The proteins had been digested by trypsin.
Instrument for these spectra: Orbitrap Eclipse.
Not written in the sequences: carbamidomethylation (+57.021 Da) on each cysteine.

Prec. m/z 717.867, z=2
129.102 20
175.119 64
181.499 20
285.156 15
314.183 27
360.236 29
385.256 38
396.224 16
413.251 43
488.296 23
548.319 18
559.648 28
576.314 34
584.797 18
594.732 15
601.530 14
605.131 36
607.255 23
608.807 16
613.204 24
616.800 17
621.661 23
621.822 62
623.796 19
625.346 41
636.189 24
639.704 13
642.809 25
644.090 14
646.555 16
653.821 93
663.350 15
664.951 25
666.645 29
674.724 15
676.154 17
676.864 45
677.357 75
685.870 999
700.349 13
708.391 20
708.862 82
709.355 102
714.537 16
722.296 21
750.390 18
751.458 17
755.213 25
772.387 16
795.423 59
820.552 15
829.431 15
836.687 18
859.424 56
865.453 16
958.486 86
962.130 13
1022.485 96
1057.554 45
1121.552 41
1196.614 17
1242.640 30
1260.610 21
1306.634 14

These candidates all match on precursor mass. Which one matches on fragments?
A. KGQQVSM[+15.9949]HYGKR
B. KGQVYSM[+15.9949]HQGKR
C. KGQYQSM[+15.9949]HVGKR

Answer B: KGQVYSM[+15.9949]HQGKR. Matches (b and y ions) = 7 for A, 14 for B and 8 for C.

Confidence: very strong
Fragment assignments: 175.119 y1 +R, 360.236 y3 +GK, 488.296 y4 +Q, 772.387 y6 +M[+15.9949]H, 859.424 y7 +S, 1022.485 y8 +Y, 1121.552 y9 +V, 1306.634 y11 +GQ, 653.821 y11++, 314.183 b3 +KGQ, 413.251 b4 +V, 576.314 b5 +Y, 663.350 b6 +S, 1260.610 b11, 708.391 y6-CH4SO, 795.423 y7-CH4SO, 958.486 y8-CH4SO, 1057.554 y9-CH4SO, 616.800 y10-NH3++, 1242.640 y11-CH4SO, 621.822 y11-CH4SO++, 396.224 b4-NH3, 1196.614 b11-CH4SO, 385.256 a4, 548.319 a5, 685.870 precursor-CH4SO++, 708.862 precursor-H2O++, 709.355 precursor-NH3++, 285.156 int GQV